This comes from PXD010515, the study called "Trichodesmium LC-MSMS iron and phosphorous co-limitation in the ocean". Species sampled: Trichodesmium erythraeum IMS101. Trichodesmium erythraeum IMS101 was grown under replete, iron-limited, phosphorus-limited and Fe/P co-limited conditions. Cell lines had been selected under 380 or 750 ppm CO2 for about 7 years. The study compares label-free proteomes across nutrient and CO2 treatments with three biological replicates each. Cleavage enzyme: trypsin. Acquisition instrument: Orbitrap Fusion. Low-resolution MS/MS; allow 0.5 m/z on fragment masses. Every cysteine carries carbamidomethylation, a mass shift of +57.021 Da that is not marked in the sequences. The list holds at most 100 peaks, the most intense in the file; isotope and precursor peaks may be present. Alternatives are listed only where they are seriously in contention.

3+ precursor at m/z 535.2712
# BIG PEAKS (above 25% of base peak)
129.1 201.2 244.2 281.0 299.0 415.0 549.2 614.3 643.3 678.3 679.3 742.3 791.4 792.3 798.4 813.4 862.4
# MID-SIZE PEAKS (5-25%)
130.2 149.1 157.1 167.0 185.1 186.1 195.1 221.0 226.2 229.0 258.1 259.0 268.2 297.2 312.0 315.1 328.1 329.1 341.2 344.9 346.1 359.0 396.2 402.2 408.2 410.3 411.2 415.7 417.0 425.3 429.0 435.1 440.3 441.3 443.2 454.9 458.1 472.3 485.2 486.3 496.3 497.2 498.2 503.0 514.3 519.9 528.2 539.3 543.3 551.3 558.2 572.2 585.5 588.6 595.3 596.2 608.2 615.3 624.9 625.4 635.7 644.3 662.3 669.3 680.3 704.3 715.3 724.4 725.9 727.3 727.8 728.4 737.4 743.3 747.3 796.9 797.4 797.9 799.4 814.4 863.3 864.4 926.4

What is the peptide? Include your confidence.
GKQEAEVAIEM(ox)SAPK (confidence 99%)

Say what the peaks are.
678.3 y6, 643.3 b6, 244.2 y2, 791.4 y7, 129.1 y1-H2O, 742.3 b7, 549.2 y5, 813.4 b8, 679.3 y6 13C, 792.3 y7 13C, 862.4 y8, 514.3 b5, 402.2 y4, 186.1 b2, 396.2 y7^2+, 863.3 y8 13C, 814.4 b8 13C, 497.2 b5-NH3, 743.3 b7 13C, 644.3 b6 13C, 443.2 b4, 496.3 b5-H2O, 926.4 b9, 528.2 b10^2+

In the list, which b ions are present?
b2, b4, b5, b6, b7, b8, b9 and b10.

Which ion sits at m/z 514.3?
m/z 514.3 corresponds to b5, i.e. the first 5 residues (GKQEA), charge 1+.

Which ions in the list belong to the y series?
y2, y4, y5, y6, y7 and y8.

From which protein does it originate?
L-glutamate gamma-semialdehyde dehydrogenase (Tery_3446, Q10YY5), residues 844 to 858.